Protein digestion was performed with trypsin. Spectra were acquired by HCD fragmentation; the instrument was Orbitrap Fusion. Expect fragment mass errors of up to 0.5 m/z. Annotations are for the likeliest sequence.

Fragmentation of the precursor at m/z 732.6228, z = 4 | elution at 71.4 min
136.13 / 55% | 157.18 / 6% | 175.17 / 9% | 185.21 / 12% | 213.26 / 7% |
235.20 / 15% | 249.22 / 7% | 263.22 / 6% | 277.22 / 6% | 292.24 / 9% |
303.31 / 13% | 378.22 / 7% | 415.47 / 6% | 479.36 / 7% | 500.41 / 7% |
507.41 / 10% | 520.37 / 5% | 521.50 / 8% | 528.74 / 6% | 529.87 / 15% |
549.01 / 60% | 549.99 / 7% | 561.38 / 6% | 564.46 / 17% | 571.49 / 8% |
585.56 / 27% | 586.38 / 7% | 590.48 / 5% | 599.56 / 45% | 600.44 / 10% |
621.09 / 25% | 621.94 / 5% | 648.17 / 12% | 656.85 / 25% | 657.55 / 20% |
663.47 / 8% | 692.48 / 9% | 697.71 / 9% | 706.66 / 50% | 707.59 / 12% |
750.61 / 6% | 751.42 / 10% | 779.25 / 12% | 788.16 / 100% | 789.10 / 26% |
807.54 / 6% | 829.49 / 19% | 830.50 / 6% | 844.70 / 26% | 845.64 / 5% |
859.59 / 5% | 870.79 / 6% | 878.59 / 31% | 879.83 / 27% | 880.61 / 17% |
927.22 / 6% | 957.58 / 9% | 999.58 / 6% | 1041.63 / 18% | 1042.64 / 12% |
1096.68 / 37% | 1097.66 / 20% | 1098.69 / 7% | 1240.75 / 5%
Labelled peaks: 175.17 = y1+ | 303.31 = y2+ | 561.38 = y4+ | 692.48 = y5+ | 829.49 = y6+ | 999.58 = y8+ | 500.41 = y8++ | 1096.68 = y9+ | 549.01 = y9++ | 599.56 = y10++ | 656.85 = y11++ | 706.66 = y12++ | 788.16 = y13++ | 844.70 = y14++ | 213.26 = b2+ | 520.37 = b5+ | 807.54 = b8+ | 878.59 = b9+ | 1041.63 = b10+ | 521.50 = b10++ | 585.56 = b11++ | 1240.75 = b12+ | 621.09 = b12++ | 157.18 = y1-H2O+ | 185.21 = a2+ | 136.13 = Imm-Y | 830.50 = y6+ isotope | 1042.64 = b10+ isotope | 1097.66 = y9+ isotope
Proposed peptide: IVGIHTEGAYQAIYVDTPGLHMEEKR 0.99
Modifications: none
Calculated mass: 2926.4647 Da
Error: -0.9 ppm
Intensity explained: 65%
Measured neutral mass: 2926.462 Da
Order not shown by the fragments: I1-V2, G3-H5, T6-G8, G19-L20